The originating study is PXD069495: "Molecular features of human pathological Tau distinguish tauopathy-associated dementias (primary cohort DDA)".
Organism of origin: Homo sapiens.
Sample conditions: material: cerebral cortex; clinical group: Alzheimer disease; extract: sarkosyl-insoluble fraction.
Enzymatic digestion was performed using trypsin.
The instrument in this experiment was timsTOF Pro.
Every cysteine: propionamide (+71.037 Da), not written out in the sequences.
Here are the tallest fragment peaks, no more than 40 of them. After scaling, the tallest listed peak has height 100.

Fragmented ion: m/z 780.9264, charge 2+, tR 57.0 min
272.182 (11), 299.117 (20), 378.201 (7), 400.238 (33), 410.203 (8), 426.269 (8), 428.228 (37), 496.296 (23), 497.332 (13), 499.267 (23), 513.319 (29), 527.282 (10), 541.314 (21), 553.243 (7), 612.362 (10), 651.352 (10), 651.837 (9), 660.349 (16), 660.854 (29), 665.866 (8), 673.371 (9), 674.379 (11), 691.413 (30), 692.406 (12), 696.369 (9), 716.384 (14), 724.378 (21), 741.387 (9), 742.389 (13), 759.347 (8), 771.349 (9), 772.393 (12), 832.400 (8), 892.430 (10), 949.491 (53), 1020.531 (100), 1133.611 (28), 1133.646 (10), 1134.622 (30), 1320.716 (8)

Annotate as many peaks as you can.
y6 at 691.413, y8 +EE at 949.491, y9 +A at 1020.531, y10 +L at 1133.611, y11(2+) +W at 660.349, y13(2+) +GA at 724.378, b4 at 428.228, b5 +L at 541.314, b7 +AE at 741.387, y6-NH3 at 674.379, y11-H2O(2+) at 651.352, y11-NH3(2+) at 651.837, a5 at 513.319, y10 13C at 1134.622

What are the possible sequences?
LGAWLAEETSSLRK, near certain

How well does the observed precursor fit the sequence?
Calculated m/z: 780.9227; error: +4.8 ppm.

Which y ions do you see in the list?
y6, y8, y9, y10, y11 and y13.